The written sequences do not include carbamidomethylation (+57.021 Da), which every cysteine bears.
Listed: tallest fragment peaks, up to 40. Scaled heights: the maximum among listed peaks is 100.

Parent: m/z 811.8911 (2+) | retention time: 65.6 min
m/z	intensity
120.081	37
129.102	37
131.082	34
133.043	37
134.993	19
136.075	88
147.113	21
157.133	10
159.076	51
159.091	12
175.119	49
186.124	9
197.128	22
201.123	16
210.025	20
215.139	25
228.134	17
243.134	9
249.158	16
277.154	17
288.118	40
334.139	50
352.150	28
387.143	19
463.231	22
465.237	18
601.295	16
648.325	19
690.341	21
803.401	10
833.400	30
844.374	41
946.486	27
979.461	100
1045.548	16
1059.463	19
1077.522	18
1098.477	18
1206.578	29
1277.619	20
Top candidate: STYLVNTPNFVACH (prob. 0.70)
Neutral mass: 1621.768 Da
Fragment assignments:
m/z 120.081: imm F
m/z 133.043: imm C(cam)
m/z 136.075: imm Y
m/z 334.139: b3-H2O
m/z 352.150: b3
m/z 387.143: y3
m/z 465.237: b4
m/z 844.374: y7
m/z 1059.463: y9

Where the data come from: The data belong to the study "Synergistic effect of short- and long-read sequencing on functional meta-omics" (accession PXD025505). Conditions of this sample: organism: human gut metagenome; material: feces; clinical group: healthy; extract: protein fraction from sequential DNA/RNA/protein extraction, in-gel tryptic digest. Proteins were cut into peptides with trypsin. MS instrument: Q Exactive HF.